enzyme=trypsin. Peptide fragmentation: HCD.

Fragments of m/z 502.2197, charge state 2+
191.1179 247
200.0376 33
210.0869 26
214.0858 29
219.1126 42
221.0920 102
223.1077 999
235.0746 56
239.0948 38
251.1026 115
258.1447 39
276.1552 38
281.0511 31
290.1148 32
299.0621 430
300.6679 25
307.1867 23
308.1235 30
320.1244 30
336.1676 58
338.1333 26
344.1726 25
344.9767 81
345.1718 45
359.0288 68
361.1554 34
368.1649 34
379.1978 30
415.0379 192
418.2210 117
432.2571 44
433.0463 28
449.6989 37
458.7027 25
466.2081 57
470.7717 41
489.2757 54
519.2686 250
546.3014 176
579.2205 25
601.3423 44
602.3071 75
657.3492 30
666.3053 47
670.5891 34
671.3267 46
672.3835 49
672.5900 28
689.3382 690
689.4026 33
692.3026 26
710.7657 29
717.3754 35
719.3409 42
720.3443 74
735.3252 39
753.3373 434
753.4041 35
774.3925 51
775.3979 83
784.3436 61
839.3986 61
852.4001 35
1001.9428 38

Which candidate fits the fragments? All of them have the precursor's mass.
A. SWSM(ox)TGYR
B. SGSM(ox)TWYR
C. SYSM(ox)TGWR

C fits best.

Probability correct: 99%
Marked peaks:
- y3 +GWR, 418.22
- y4 +T, 519.27
- y5 +M(ox), 666.31
- y6 +S, 753.34
- y7++ +Y, 458.70
- b2 +SY, 251.10
- b3 +S, 338.13
- y2-NH3, 344.17
- y5-CH4SO, 602.31
- y6-CH4SO, 689.34
- y6-H2O, 735.33
- y6-H2O++, 368.16
- y7-CH4SO, 852.40
- y7-H2O++, 449.70
- b3-H2O, 320.12
- a2, 223.11